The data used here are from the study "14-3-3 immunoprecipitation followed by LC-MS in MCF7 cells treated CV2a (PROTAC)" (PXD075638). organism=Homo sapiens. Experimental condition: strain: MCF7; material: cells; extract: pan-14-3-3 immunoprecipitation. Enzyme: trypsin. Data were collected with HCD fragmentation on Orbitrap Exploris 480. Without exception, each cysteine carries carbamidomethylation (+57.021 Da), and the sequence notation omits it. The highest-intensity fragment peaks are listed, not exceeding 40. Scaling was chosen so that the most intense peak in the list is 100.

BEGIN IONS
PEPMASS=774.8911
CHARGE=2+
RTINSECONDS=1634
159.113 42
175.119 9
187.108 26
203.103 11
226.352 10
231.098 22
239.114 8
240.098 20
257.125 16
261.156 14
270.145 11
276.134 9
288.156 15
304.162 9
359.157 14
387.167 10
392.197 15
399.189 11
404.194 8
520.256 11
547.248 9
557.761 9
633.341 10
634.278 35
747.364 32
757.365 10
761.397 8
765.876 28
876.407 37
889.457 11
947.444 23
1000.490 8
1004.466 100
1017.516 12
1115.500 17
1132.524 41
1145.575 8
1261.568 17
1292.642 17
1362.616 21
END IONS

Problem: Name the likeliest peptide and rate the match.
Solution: QQFQQQQLQMNK (confidence 90%)

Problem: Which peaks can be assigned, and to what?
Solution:
239.11 → b2-H2O
240.10 → b2-NH3
257.13 → b2
261.16 → y2
387.17 → b3-NH3
392.20 → y3
404.19 → b3
520.26 → y4
633.34 → y5
761.40 → y6
765.88 → p-H2O^2+
889.46 → y7
1000.49 → y8-NH3
1017.52 → y8
1145.58 → y9
1292.64 → y10
Apparently also in the isolation window: SVTEQGAELSNEER, 2+, precursor 774.86. Ions: y1 175.12, b2 187.11, b3 288.16, y2 304.16, y4 547.25, y5 634.28, y6 747.36, y7 876.41, y8 947.44, y9 1004.47, y10 1132.52, y11 1261.57, y12 1362.62